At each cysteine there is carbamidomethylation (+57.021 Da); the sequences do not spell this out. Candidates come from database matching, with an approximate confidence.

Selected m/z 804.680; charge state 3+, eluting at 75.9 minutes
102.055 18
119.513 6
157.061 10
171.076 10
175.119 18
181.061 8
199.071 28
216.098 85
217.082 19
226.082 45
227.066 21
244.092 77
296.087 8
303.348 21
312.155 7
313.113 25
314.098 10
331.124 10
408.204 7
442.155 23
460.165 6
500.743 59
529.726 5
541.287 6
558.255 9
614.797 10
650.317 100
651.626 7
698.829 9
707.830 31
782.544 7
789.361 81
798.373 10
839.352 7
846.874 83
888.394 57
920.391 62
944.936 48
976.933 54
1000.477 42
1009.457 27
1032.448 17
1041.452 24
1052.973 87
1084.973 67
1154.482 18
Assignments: -
Likeliest peptide: unidentified

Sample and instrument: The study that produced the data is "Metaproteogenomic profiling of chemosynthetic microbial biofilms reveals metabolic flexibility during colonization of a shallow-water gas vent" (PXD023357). Sample details: organism: microbial mat metagenome (Epsilon- and Gammaproteobacteria); material: filamentous microbial biofilm; setting: shallow-water marine gas vent, about 3 m depth; extract: total protein, Laemmli buffer and urea, in-gel trypsin digest; method: label-free nanoLC-MS/MS, C18, Q Exactive HF, data-dependent acquisition. The proteins were cleaved with trypsin.